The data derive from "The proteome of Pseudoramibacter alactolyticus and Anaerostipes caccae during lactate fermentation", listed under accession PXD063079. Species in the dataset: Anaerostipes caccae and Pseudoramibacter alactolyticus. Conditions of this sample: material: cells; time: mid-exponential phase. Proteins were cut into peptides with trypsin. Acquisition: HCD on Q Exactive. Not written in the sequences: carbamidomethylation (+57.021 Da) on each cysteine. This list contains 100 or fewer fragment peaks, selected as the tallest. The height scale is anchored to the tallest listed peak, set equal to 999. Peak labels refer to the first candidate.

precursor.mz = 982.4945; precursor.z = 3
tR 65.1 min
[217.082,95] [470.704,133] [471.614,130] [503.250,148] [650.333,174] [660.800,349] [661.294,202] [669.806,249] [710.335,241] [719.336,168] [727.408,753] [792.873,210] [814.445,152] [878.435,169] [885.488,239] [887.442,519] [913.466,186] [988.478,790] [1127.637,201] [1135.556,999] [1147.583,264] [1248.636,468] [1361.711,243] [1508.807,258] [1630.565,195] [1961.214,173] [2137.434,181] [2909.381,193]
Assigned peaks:
1135.556  y9+
988.478  y8+
727.408  y6+
887.442  y7+
1248.636  y10+
660.800  b11-H2O++
1508.807  y12+
669.806  b11++
1361.711  y11+
710.335  b12-H2O++
792.873  b13++
661.294  b11-NH3++
719.336  b12++
217.082  internal DT
Candidates, best first: {"VYNNPKYENDTVFLLFTCPQDVLR": "high, 90%"}
Modified residues: only the fixed ones; Intensity explained: 69%; Bond coverage: 8 of 23; Protein's organism: Anaerostipes caccae; Neutral mass: 2944.462 Da; Stretches of unproven order: V1-T11, P19-R24